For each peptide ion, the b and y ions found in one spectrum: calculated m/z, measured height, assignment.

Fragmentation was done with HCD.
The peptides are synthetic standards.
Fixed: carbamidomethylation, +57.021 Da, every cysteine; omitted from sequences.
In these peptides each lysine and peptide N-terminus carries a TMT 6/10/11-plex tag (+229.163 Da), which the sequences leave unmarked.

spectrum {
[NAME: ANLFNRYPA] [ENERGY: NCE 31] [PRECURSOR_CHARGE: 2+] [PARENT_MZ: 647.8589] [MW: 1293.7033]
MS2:
187.11,63 y2
301.21,24 b1
350.17,10 y3
415.25,17 b2
473.28,100 b6^2
506.27,4 y4
528.33,26 b3
554.81,39 b7^2
603.34,11 b8^2
620.32,5 y5
675.40,21 b4
767.38,8 y6
789.45,8 b5
880.47,4 y7
945.55,2 b6
994.51,10 y8
}

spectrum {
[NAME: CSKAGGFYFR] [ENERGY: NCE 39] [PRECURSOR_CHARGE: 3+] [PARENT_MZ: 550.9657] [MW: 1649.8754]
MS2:
175.12,85 y1
322.19,5 y2
390.20,15 b1
417.75,11 b3^2
453.27,11 b4^2
477.23,7 b2
481.78,8 b5^2
485.25,5 y3
510.29,53 b6^2
583.82,100 b7^2
587.83,6 y8^2
631.35,22 y9^2
665.35,58 b8^2
689.34,5 y5
738.89,31 b9^2
746.36,16 y6
817.40,15 y7
}

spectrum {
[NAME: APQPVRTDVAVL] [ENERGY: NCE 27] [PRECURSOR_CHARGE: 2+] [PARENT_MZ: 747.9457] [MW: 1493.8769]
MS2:
231.17,4 y2
301.21,62 b1
302.21,4 y3
439.77,3 b6^2
490.30,2 b7^2
526.32,8 b3
547.81,45 b8^2
597.35,14 b9^2
597.85,12 y11^2
632.86,31 b10^2
682.40,100 b11^2
722.44,3 b5
773.45,1 y7
969.57,8 y9
1194.68,43 y11
1264.72,2 b10
}

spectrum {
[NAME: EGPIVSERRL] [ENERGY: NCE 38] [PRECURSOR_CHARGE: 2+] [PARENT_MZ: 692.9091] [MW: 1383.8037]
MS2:
288.20,22 y2
359.21,44 b1
416.23,15 b2
444.30,24 y3
485.30,3 y8^2
513.29,3 b3
513.81,31 y9^2
549.31,13 b8^2
626.37,19 b4
627.36,100 b9^2
660.38,3 y5
725.44,19 b5
759.45,1 y6
812.47,8 b6
941.51,17 b7
969.58,4 y8
1026.61,13 y9
1097.62,10 b8
}

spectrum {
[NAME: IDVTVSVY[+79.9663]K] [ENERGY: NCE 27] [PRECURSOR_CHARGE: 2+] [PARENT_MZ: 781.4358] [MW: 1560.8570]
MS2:
343.25,41 b1
376.28,43 y1
458.28,86 b2
557.35,46 b3
619.31,26 y2
658.40,22 b4
718.37,14 y3
757.47,79 b5
805.41,100 y4
844.50,16 b6
904.47,29 y5
943.57,9 b7
1005.52,38 y6
1104.59,38 y7
1186.60,9 b8
1219.62,26 y8
}

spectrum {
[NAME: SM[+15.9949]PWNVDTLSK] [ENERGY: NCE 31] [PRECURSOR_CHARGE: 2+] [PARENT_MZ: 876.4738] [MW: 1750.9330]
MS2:
317.20,33 b1
376.28,35 y1
463.31,39 y2
464.24,76 b2
576.39,19 y3
644.86,10 y9^2
677.44,100 y4
718.38,7 y10^2
747.37,10 b4
792.47,51 y5
861.41,18 b5
891.53,22 y6
960.48,11 b6
1005.58,24 y7
1075.51,31 b7
1176.56,7 b8
1191.66,8 y8
1288.71,82 y9
1376.67,5 b10
1435.75,6 y10
}

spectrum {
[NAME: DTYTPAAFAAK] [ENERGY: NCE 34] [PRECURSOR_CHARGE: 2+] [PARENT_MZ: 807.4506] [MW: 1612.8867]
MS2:
345.20,74 b1
376.28,64 y1
446.24,48 b2
447.31,50 y2
452.78,2 y7^2
518.35,41 y3
609.31,62 b3
665.42,35 y4
710.36,83 b4
736.46,23 y5
878.45,18 b6
904.55,100 y7
949.48,23 b7
1005.59,18 y8
1096.55,13 b8
1167.59,11 b9
1168.66,11 y9
1238.63,7 b10
1269.70,13 y10
}

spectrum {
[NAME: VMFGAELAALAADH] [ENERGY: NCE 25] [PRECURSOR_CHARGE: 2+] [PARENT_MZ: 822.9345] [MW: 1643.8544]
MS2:
156.08,100 y1
271.10,67 y2
329.24,22 b1
342.14,47 y3
413.18,51 y4
460.28,12 b2
526.26,21 y5
597.30,16 y6
607.35,11 b3
664.37,4 b4
668.34,7 y7
735.41,8 b5
781.42,7 y8
864.45,25 b6
910.46,3 y9
977.53,22 b7
1038.52,5 y11
1048.57,33 b8
1119.61,52 b9
1185.59,6 y12
1232.69,38 b10
1303.73,34 b11
1316.63,9 y13
1374.77,20 b12
1489.79,41 b13
}

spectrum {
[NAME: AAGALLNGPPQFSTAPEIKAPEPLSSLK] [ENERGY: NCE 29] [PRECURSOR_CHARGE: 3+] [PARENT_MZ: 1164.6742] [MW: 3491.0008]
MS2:
376.28,50 y1
500.30,25 b4
613.39,50 b5
726.47,50 b6
840.51,50 b7
873.56,25 y6
897.54,50 b8
934.07,100 y13^2
969.59,25 y14^2
1099.66,100 y8
1161.66,50 b19^2
1170.69,50 y9
1197.18,50 b20^2
1298.24,75 y20^2
1326.75,75 y21^2
1383.78,25 y22^2
1867.13,25 y13
}